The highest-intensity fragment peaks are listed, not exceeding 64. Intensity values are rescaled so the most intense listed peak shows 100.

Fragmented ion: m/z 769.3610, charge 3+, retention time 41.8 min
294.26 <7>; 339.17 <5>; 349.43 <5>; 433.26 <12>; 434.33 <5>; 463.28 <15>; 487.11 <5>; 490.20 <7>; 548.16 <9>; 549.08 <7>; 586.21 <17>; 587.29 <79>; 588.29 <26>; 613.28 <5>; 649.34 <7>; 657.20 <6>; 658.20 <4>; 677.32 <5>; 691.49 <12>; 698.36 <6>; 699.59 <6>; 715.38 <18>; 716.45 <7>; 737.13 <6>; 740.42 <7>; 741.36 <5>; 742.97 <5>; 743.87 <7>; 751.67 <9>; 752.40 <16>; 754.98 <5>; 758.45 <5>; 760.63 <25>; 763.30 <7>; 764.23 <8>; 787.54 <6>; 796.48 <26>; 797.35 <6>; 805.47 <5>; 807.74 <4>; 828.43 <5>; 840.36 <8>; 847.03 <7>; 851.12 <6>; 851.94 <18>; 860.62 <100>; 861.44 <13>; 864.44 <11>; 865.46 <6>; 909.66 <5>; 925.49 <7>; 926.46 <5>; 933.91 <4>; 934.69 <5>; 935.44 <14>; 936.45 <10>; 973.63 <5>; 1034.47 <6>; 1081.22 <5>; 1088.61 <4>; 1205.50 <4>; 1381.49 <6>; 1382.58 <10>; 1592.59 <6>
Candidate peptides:
  RC[Carbamidomethyl]ESC[Carbamidomethyl]APGYEGNPIQPGGK[TMT6plex] (prob. 90%)
PTMs: carbamidomethylation on C2, carbamidomethylation on C5 and a TMT 6/10/11-plex tag on K19
Elemental formula: C93[13C]4H153N28[15N]O32S2
Precursor mass error: -7.4 ppm
Bond coverage: 8 of 18
From protein: Basement membrane-specific heparan sulfate proteoglycan core protein (HSPG2, P98160)
Position in protein: 850-868
Taxon: Homo sapiens
Neutral mass: 2305.061 Da
Order not shown by the fragments: R1-A6, P7-Y9, E10-N12, G18-K19
Fragment assignments: 433.26 = y2; 490.20 = y3; 587.29 = y4; 294.26 = y4 2+; 715.38 = y5; 828.43 = y6; 925.49 = y7; 463.28 = y7 2+; 613.28 = y10 2+; 764.23 = b6; 1081.22 = b9; 1381.49 = b12; 691.49 = b12 2+; 796.48 = b14 2+; 860.62 = b15 2+; 698.36 = y5-NH3; 434.33 = y2 isotope; 588.29 = y4 isotope; 716.45 = y5 isotope; 926.46 = y7 isotope

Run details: Sample: Homo sapiens. The peptides result from digestion with trypsin. Instrument: Orbitrap Fusion, CID. Fragments were measured at unit resolution, so match them within 0.5 m/z.